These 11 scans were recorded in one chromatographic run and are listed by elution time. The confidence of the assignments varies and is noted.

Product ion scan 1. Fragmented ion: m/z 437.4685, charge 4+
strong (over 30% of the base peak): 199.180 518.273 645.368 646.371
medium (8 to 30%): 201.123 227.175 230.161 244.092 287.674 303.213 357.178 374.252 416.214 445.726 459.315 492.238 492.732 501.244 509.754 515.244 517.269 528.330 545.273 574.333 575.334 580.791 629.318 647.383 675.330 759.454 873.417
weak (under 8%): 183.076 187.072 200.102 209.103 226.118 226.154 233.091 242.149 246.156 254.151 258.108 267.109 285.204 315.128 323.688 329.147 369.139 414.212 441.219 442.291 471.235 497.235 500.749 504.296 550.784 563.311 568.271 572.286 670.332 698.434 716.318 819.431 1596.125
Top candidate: ASIQDAAAQSNDDRKR at M+1
Chance of being right: 99%
Molecular formula: C68H116N26O28; Explained intensity: 31%; From protein: Uncharacterized protein (LMXM_19_1160, E9AS67); Location: 122-137; Protein's organism: Leishmania mexicana
Annotation: 303.213 [y2 +KR]; 459.315 [y3 +R]; 230.161 [y3^2]; 287.674 [y4^2 +D]; 445.726 [y7^2 +SND]; 509.754 [y8^2 +Q]; 545.273 [y9^2 +A]; 580.791 [y10^2 +A]; 492.238 [y13^3 +QDA]; 515.244 [b5]; 285.204 [y2-H2O]; 442.291 [y3-NH3]; 873.417 [y7-NH3]; 500.749 [y8-H2O^2]; 501.244 [y8-NH3^2]; 254.151 [b3-H2O]; 497.235 [b5-H2O]; 568.271 [b6-H2O]; 258.108 [int DAA]; 315.128 [int QDA]; 329.147 [int DAAA]; 357.178 [int IQD]

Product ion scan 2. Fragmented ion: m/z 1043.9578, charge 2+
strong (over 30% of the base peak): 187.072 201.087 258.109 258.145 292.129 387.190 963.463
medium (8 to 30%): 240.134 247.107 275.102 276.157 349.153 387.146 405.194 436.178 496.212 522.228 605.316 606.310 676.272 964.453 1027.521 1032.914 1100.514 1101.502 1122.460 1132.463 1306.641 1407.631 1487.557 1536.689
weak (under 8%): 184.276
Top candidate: GEAEYQGSYHTEQSLEEK at M+2
Chance of being right: 95%
Molecular formula: C88H129N23O36; Explained intensity: 72%; From protein: EF-hand domain-containing protein (LMXM_33_2950, E9B584); Location: 215-232; Protein's organism: Leishmania mexicana
Annotation: 276.157 [y2 +EK]; 405.194 [y3 +E]; 605.316 [y5 +SL]; 963.463 [y8 +TEQ]; 1100.514 [y9 +H]; 1407.631 [y12 +GSY]; 187.072 [b2 +GE]; 258.109 [b3 +A]; 387.146 [b4 +E]; 1122.460 [b10]; 258.145 [y2-H2O]; 387.190 [y3-H2O]; 201.087 [int EA]; 292.129 [int YQ]; 349.153 [int YQG]; 496.212 [int HTEQ]

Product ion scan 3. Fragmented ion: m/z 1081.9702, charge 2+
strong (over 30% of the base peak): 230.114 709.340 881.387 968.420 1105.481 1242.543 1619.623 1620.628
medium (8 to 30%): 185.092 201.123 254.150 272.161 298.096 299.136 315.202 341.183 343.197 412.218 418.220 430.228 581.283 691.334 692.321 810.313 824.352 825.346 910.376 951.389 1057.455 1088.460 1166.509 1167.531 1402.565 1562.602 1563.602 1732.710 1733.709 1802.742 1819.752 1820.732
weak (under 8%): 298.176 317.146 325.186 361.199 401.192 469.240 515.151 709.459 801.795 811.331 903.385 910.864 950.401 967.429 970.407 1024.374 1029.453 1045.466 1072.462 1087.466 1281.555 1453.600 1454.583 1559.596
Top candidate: SAALSLGC[Carbamidomethyl]C[Carbamidomethyl]HHSGDQYGWR at M+1
Chance of being right: 99%
Molecular formula: C90H132N30O29S2; Explained intensity: 81%; From protein: Uncharacterized protein (LMXM_30_1670, E9B1W7); Location: 110-128; Protein's organism: Leishmania mexicana
Annotation: 361.199 [y2 +WR]; 418.220 [y3 +G]; 581.283 [y4 +Y]; 709.340 [y5 +Q]; 881.387 [y7 +GD]; 968.420 [y8 +S]; 1105.481 [y9 +H]; 1242.543 [y10 +H]; 1402.565 [y11 +C[Carbamidomethyl]]; 1562.602 [y12 +C[Carbamidomethyl]]; 1619.623 [y13 +G]; 810.313 [y13^2]; 1732.710 [y14 +L]; 1819.752 [y15 +S]; 910.376 [y15^2]; 230.114 [b3 +SAA]; 343.197 [b4 +L]; 430.228 [b5 +S]; 1057.455 [b10]; 1281.555 [b12 +HS]; 1453.600 [b14 +GD]; 401.192 [y3-NH3]; 692.321 [y5-NH3]; 950.401 [y8-H2O]; 951.389 [y8-NH3]; 1087.466 [y9-H2O]; 1088.460 [y9-NH3]; 801.795 [y13-NH3^2]; 1029.453 [y18-NH3^2]; 325.186 [b4-H2O]; 412.218 [b5-H2O]; 315.202 [a4]; 1072.462 [p-H2O^2]; 201.123 [int LS]; 254.150 [int ALS-H2O]; 272.161 [int ALS]; 298.096 [int C[Carbamidomethyl]H]; 515.151 [int GC[Carbamidomethyl]C[Carbamidomethyl]H]; 1563.602 [y12 isotope]; 1620.628 [y13 isotope]; 1733.709 [y14 isotope]

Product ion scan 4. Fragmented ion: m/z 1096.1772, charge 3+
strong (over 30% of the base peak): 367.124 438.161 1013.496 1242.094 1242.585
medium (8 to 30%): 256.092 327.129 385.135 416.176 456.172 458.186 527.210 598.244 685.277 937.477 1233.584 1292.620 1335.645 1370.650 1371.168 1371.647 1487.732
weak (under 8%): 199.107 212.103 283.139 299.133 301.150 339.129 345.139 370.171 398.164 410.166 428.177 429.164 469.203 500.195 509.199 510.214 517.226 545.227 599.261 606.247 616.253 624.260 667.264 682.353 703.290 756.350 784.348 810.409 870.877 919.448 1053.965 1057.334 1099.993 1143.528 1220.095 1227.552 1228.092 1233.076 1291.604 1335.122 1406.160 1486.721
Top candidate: EN[Deamidated]GTAAASVPTSGDYGGSASPNQARPSAGSSLYR at M+2
Chance of being right: 60%
Annotation: 682.353 [y6]; 937.477 [y9 +PSA]; 1013.496 [y20^2]; 1242.094 [y25^2]; 1291.604 [y26^2 +V]; 1335.122 [y27^2 +S]; 1370.650 [y28^2 +A]; 1406.160 [y29^2 +A]; 545.227 [b6]; 616.253 [b7 +A]; 703.290 [b8 +S]; 919.448 [y9-H2O]; 1486.721 [y14-NH3]; 1233.076 [y25-H2O^2]; 1233.584 [y25-NH3^2]; 385.135 [b4-H2O]; 456.172 [b5-H2O]; 527.210 [b6-H2O]; 598.244 [b7-H2O]; 685.277 [b8-H2O]; 784.348 [b9-H2O]; 517.226 [a6]; 199.107 [int PT]; 212.103 [int PN]; 299.133 [int SPN]; 301.150 [int GTAA]; 345.139 [int N[Deamidated]GTA]; 370.171 [int ASPN]; 458.186 [int PTSGD]; 1242.585 [y25^2 isotope]; 1487.732 [y14-NH3 isotope]

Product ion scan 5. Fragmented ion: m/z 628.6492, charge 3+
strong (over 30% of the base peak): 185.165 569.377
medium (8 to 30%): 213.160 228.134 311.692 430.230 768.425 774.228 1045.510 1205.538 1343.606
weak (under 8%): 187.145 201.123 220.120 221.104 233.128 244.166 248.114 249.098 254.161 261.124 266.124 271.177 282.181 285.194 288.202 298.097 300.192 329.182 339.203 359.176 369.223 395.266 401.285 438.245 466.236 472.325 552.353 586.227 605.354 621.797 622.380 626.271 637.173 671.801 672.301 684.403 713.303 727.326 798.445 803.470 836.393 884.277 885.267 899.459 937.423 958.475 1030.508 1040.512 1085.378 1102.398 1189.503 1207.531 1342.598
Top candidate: VISLQHC[Carbamidomethyl]SC[Carbamidomethyl]NDPAILR at M+1
Chance of being right: 98%
Molecular formula: C78H131N25O25S2; Explained intensity: 62%; From protein: Leucine-rich repeat protein (LRRP) (LMXM_27_1290, E9AZ34); Location: 363-378; Protein's organism: Leishmania mexicana
Annotation: 288.202 [y2 +LR]; 401.285 [y3 +I]; 472.325 [y4 +A]; 569.377 [y5 +P]; 285.194 [y5^2]; 684.403 [y6 +D]; 798.445 [y7 +N]; 958.475 [y8 +C[Carbamidomethyl]]; 1045.510 [y9 +S]; 1205.538 [y10 +C[Carbamidomethyl]]; 1342.598 [y11 +H]; 671.801 [y11^2]; 213.160 [b2 +VI]; 300.192 [b3 +S]; 271.177 [y2-NH3]; 552.353 [y5-NH3]; 282.181 [b3-H2O]; 395.266 [b4-H2O]; 185.165 [a2]; 201.123 [int IS]; 266.124 [int QH]; 298.097 [int HC[Carbamidomethyl]]; 329.182 [int SLQ]; 672.301 [y11^2 isotope]; 1343.606 [y11 isotope]

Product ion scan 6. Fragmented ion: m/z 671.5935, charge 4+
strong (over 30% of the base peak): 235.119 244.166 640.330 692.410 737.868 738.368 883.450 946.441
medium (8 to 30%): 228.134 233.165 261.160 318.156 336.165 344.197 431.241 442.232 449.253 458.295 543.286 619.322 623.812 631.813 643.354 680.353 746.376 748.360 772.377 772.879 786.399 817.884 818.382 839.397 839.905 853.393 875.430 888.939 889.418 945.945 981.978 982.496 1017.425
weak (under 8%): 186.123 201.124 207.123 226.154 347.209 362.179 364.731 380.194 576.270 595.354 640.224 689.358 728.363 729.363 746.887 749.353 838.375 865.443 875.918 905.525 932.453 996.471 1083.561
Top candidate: LGRYEEAREAALDC[Carbamidomethyl]AANVPHTLPK at M+2
Chance of being right: 98%
Molecular formula: C115H185N35O37S; Explained intensity: 44%; From protein: Soluble NSF attachment protein, SNAP family protein (LMXM_02_0310, E9AJJ4); Location: 513-536; Protein's organism: Leishmania mexicana
Annotation: 244.166 [y2 +PK]; 458.295 [y4 +TL]; 595.354 [y5 +H]; 692.410 [y6 +P]; 905.525 [y8 +NV]; 619.322 [b5]; 748.360 [b6 +E]; 623.812 [b11^2]; 680.353 [b12^2 +L]; 737.868 [b13^2 +D]; 817.884 [b14^2 +C[Carbamidomethyl]]; 853.393 [b15^2 +A]; 945.945 [b17^2 +AN]; 226.154 [y2-H2O]; 729.363 [b13-NH3^2]; 318.156 [int PHT-H2O]; 336.165 [int PHT]; 449.253 [int PHTL]; 738.368 [b13^2 isotope]; 818.382 [b14^2 isotope]; 946.441 [b17^2 isotope]

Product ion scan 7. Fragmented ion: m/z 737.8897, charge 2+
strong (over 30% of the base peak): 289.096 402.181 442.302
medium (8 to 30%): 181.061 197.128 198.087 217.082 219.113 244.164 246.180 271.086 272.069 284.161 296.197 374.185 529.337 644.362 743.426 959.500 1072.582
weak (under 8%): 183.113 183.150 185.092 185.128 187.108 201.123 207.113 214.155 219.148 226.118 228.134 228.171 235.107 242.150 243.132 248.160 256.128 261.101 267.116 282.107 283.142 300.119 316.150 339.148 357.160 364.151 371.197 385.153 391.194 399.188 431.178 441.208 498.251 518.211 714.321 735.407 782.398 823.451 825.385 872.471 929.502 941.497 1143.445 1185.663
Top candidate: C[Carbamidomethyl]QIISEVDSPVVK at M+1
Chance of being right: 99%
Molecular formula: C63H108N16O22S; Explained intensity: 75%; From protein: Amidase domain-containing protein (LMXM_16_1360, E9AQU7); Location: 166-178; Protein's organism: Leishmania mexicana
Annotation: 246.180 [y2 +VK]; 442.302 [y4 +PV]; 529.337 [y5 +S]; 644.362 [y6 +D]; 743.426 [y7 +V]; 872.471 [y8 +E]; 959.500 [y9 +S]; 1072.582 [y10 +I]; 1185.663 [y11 +I]; 289.096 [b2 +C[Carbamidomethyl]Q]; 402.181 [b3 +I]; 228.171 [y2-H2O]; 941.497 [y9-H2O]; 271.086 [b2-H2O]; 272.069 [b2-NH3]; 385.153 [b3-NH3]; 714.321 [b6-NH3]; 261.101 [a2]; 374.185 [a3]; 183.113 [int IS-H2O]; 185.092 [int SP]; 197.128 [int PV]; 201.123 [int IS]; 214.155 [int QI-CO]; 217.082 [int SE]; 242.150 [int QI]; 282.107 [int DSP-H2O]; 284.161 [int SPV]; 296.197 [int PVV]; 300.119 [int DSP]; 316.150 [int SEV]; 399.188 [int VDSP]; 431.178 [int SEVD]

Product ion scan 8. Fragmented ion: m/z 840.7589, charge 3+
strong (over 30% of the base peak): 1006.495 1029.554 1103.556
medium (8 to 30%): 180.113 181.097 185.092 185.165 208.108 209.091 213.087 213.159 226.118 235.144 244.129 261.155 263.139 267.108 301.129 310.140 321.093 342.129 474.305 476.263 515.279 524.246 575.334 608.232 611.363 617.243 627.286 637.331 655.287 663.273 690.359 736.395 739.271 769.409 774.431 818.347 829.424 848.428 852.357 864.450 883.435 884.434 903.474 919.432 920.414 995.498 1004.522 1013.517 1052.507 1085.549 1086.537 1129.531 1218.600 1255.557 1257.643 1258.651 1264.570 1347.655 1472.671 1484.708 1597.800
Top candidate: QPPPDHYTPLVEDPERAMLANK at M+2
Chance of being right: 60%
Annotation: 261.155 [y2 +NK]; 1029.554 [y9]; 515.279 [y9^2]; 226.118 [b2 +QP]; 244.129 [y2-NH3]; 208.108 [b2-H2O]; 209.091 [b2-NH3]; 655.287 [b6-NH3]; 818.347 [b7-NH3]; 1472.671 [b13-NH3]

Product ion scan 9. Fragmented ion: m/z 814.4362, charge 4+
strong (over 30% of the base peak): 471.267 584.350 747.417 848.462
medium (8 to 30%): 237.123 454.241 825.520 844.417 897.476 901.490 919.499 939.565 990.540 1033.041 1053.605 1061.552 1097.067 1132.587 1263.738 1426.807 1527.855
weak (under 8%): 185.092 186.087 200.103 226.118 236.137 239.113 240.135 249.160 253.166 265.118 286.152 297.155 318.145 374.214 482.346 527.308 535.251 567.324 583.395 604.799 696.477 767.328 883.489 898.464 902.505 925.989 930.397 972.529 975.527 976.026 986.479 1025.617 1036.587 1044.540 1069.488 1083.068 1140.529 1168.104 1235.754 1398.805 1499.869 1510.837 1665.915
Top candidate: LRVLTLENNPLYTHEGVDGAAAATYIPAQR at M+1
Chance of being right: 99%
Molecular formula: C144H229N41O45; Explained intensity: 85%; From protein: Leucine-rich repeat protein (LMXM_10_0180, E9AN24); Location: 150-179; Protein's organism: Leishmania mexicana
Annotation: 374.214 [y3 +AQR]; 471.267 [y4 +P]; 236.137 [y4^2]; 584.350 [y5 +I]; 747.417 [y6 +Y]; 848.462 [y7 +T]; 919.499 [y8 +A]; 990.540 [y9 +A]; 482.346 [b4]; 583.395 [b5 +T]; 696.477 [b6 +L]; 825.520 [b7 +E]; 939.565 [b8 +N]; 1053.605 [b9 +N]; 527.308 [b9^2]; 1263.738 [b11 +PL]; 1426.807 [b12 +Y]; 1527.855 [b13 +T]; 897.476 [b15^2 +HE]; 925.989 [b16^2 +G]; 975.527 [b17^2 +V]; 1033.041 [b18^2 +D]; 1061.552 [b19^2 +G]; 1097.067 [b20^2 +A]; 1132.587 [b21^2 +A]; 1168.104 [b22^2 +A]; 286.152 [y2-NH3]; 454.241 [y4-NH3]; 567.324 [y5-NH3]; 901.490 [y8-H2O]; 972.529 [y9-H2O]; 1044.540 [y10-NH3]; 253.166 [b2-NH3]; 1036.587 [b9-NH3]; 1510.837 [b13-NH3]; 1025.617 [a9]; 1235.754 [a11]; 1398.805 [a12]; 200.103 [int AQ]; 237.123 [int YT-CO]; 239.113 [int TH]; 265.118 [int YT]; 297.155 [int PAQ]; 976.026 [b17^2 isotope]

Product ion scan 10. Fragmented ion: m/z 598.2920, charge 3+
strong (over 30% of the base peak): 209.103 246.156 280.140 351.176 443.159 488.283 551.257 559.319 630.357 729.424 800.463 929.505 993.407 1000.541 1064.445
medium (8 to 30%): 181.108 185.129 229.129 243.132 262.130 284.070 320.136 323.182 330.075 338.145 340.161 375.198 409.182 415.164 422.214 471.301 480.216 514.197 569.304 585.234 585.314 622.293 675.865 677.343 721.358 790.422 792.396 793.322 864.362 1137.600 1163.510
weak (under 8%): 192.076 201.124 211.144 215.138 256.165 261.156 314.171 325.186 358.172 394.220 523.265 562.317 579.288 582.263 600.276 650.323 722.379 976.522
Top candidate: C[Pyro-carbamidomethyl]DALAAAHAEAVAALEAR
Chance of being right: 70%
Annotation: 246.156 [y2 +AR]; 375.198 [y3 +E]; 488.283 [y4 +L]; 559.319 [y5 +A]; 630.357 [y6 +A]; 729.424 [y7 +V]; 800.463 [y8 +A]; 929.505 [y9 +E]; 1000.541 [y10 +A]; 1137.600 [y11 +H]; 569.304 [y11^2]; 675.865 [y14^2 +AAA]; 330.075 [b3 +C[Pyro-carbamidomethyl]DA]; 443.159 [b4 +L]; 514.197 [b5 +A]; 585.234 [b6 +A]; 793.322 [b8 +AH]; 864.362 [b9 +A]; 993.407 [b10 +E]; 1064.445 [b11 +A]; 1163.510 [b12 +V]; 582.263 [b12^2]; 229.129 [y2-NH3]; 358.172 [y3-NH3]; 415.164 [a4]; 181.108 [int AH-CO]; 185.129 [int AL]; 209.103 [int AH]; 215.138 [int LE-CO]; 243.132 [int LE]; 256.165 [int ALA]; 280.140 [int AAH]; 314.171 [int ALE]; 320.136 [int HAE-H2O]; 338.145 [int HAE]; 351.176 [int AAAH]; 409.182 [int AHAE]

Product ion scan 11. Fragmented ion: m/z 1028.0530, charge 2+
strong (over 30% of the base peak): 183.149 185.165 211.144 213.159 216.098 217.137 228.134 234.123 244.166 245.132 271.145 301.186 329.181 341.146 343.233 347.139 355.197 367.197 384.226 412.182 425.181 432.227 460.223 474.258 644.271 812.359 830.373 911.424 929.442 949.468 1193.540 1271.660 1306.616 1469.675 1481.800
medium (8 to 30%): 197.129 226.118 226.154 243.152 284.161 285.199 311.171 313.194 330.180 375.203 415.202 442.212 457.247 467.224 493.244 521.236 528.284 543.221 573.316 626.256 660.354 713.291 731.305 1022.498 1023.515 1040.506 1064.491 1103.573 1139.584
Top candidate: MISGALPIPAGDAMTSVVPVK at M+1
Chance of being right: 85%
Also possible: MISGALPIPAGDAMTSVVVPK at M+1, probability 5%
These differ by one swap of neighbours.
Molecular formula: C91H156N22O27S2; Explained intensity: 20%; From protein: Thioesterase-like protein (LMXM_26_1940, E9AYH4); Location: 26-46; Protein's organism: Leishmania mexicana
Annotation for the leading candidate: 343.233 [y3 +PVK]; 1103.573 [y11]; 1271.660 [y13 +PA]; 1481.800 [y15 +PI]; 245.132 [b2 +MI]; 460.223 [b5 +SGA]; 442.212 [b5-H2O]; 217.137 [a2]; 432.227 [a5]

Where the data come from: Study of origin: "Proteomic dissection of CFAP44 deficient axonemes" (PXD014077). The sample comes from Leishmania mexicana MHOM/GT/2001/U1103. Promastigotes extracted with 1% octylglucoside, then 1M NaCl; flagellar skeletons purified by sucrose gradient centrifugation; FASP tryptic digestion; LC-MS/MS on Q Exactive; label-free quantitation (SINQ). Sample conditions: strain: MHOM/GT/2001/U1103 Cas9 T7; material: flagellar skeletons (axonemes) of promastigotes; genotype: parental (Cas9 T7); extract: detergent- and salt-insoluble flagellar skeleton fraction. Enzymatic digestion was performed using trypsin. Tandem mass spectra were obtained on Q Exactive by means of HCD fragmentation.